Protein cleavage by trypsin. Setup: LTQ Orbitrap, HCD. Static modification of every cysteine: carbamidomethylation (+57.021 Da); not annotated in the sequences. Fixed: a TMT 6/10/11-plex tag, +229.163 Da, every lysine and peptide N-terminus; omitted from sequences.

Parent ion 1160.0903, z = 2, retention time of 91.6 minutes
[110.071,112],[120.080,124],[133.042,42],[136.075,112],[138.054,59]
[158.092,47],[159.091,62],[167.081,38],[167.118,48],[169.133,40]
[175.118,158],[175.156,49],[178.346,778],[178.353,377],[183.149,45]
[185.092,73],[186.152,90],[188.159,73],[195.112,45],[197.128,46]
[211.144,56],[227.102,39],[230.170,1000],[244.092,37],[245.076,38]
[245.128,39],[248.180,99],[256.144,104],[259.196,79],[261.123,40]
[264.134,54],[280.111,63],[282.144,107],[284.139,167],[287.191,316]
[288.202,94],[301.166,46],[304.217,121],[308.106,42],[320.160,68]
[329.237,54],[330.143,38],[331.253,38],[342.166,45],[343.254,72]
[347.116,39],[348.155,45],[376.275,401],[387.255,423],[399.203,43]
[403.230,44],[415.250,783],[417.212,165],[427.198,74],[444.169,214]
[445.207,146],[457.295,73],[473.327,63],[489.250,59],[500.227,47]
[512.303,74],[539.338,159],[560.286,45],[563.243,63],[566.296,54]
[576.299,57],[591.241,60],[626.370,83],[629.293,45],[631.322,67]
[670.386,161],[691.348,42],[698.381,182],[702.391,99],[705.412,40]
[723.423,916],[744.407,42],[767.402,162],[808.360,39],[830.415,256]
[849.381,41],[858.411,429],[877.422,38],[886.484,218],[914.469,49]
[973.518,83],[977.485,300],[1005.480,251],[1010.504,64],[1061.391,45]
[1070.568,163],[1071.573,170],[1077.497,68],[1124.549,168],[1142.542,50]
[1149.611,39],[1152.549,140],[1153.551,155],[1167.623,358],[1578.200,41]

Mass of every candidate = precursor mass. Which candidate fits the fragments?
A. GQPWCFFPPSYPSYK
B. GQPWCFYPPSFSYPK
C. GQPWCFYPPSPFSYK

Best fit: A
The b and y ions that match come to 15 for A, 9 for B and 9 for C.

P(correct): 99%
Peak labels:
376.28  y1
539.34  y2
626.37  y3
723.42  y4
886.48  y5
973.52  y6
1070.57  y7
1167.62  y8
287.19  b1
415.25  b2
512.30  b3
698.38  b4
858.41  b5
1005.48  b6
1152.55  b7
705.41  y4-H2O
1149.61  y8-H2O
259.20  a1
387.26  a2
670.39  a4
830.42  a5
977.49  a6
1124.55  a7
167.08  internal PS-H2O
167.12  internal PP-CO
185.09  internal PS
195.11  internal PP
245.13  internal FP
256.14  internal PW-CO
261.12  internal YP
264.13  internal PPS-H2O
280.11  internal CF-CO
282.14  internal PPS
284.14  internal PW
308.11  internal CF
330.14  internal PSY-H2O
347.12  internal WC
348.16  internal PSY
444.17  internal PWC
445.21  internal PPSY
489.25  internal FFPP
591.24  internal PWCF
629.29  internal PPSYPS
120.08  immonium F
133.04  immonium C(cam)
136.08  immonium Y
159.09  immonium W
230.17  cleaved tag
1071.57  y7 13C
1153.55  b7 13C